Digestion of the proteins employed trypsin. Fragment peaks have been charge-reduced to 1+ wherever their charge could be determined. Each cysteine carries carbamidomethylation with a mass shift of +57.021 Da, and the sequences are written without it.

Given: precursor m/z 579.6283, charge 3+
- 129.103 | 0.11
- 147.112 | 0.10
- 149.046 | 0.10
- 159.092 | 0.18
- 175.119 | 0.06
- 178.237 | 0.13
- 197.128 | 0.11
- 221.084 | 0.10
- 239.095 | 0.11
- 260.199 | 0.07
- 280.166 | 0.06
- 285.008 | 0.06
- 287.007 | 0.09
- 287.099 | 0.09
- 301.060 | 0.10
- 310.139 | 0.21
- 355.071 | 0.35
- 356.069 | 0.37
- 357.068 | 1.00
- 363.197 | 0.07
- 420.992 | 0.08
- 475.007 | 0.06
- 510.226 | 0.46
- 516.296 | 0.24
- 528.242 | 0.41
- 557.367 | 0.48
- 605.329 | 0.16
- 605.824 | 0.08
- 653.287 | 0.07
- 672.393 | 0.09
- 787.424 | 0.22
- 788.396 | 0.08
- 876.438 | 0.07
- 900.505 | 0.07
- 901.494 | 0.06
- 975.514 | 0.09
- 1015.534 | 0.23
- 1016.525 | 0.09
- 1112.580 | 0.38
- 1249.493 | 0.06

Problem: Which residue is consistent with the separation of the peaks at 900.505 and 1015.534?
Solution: The interval measures 115.029 and matches aspartate (D), residue mass 115.027.

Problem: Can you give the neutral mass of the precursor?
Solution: 1735.863 Da; that is (m/z − 1.00728) times 3.

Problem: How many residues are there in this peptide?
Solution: Peptide length = 16 residues.

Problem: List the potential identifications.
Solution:
- QLGDNPPDLDDPTVLK (99%)

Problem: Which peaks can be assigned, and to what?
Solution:
mz,ion
557.367,y5
510.226,b5-H2O
528.242,b5
1112.580,y10
1015.534,y9
787.424,y7
310.139,int. PPD
605.329,y11^2+
129.103,y1-H2O
147.112,y1
672.393,y6
287.099,int. GDN
260.199,y2
900.505,y8

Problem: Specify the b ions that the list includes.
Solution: b5.